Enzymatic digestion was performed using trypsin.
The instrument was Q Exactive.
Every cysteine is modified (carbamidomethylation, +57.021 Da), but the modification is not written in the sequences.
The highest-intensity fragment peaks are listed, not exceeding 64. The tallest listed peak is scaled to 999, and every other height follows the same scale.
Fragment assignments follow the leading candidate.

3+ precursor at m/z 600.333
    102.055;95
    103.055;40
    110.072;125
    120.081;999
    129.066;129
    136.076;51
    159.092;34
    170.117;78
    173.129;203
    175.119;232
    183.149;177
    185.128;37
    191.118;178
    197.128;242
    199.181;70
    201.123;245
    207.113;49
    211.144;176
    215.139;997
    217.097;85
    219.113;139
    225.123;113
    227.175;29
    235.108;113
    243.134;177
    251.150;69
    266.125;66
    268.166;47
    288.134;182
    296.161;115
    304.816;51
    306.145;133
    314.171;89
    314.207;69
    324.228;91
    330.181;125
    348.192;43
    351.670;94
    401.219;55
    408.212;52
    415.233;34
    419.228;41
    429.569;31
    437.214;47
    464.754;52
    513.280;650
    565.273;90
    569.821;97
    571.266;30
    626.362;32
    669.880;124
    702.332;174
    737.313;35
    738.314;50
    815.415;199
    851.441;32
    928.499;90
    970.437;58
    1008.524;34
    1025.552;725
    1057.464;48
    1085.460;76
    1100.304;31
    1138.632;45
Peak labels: 120.08 Imm-F, 215.14 a2, 1025.55 y8, 513.28 y8(2+), 201.12 internal SL, 175.12 y1, 173.13 internal SL-28, 815.42 y6, 288.13 internal AFS-18, 243.13 b2, 183.15 internal LP-28, 211.14 internal LP, 702.33 y5, 219.11 y3(2+), 306.15 internal AFS, 110.07 Imm-H, 330.18 internal FSL-18, 669.88 y11(2+), 296.16 b3-18, 235.11 internal FS, 225.12 b2-18, 569.82 y9(2+), 102.06 a1, 351.67 y5(2+), 324.23 internal LLP, 565.27 y4, 928.50 y7, 314.17 b3, 217.10 internal FS-18, 199.18 internal LL-28, 314.21 internal SLL, 251.15 internal LH, 266.13 internal HQ, 408.21 y6(2+), 464.75 y7(2+), 207.11 internal FS-28, 437.21 y3, 1138.63 y9, 348.19 internal FSL, 419.23 internal IAFS, 185.13 internal IA, 1008.52 y8-17, 626.36 y10(2+), 227.18 internal LL
Suggested sequence: EIAFSLLPLLHQFDR, probability 99%
Matched intensity: 85%
Bonds covered: 12 of 14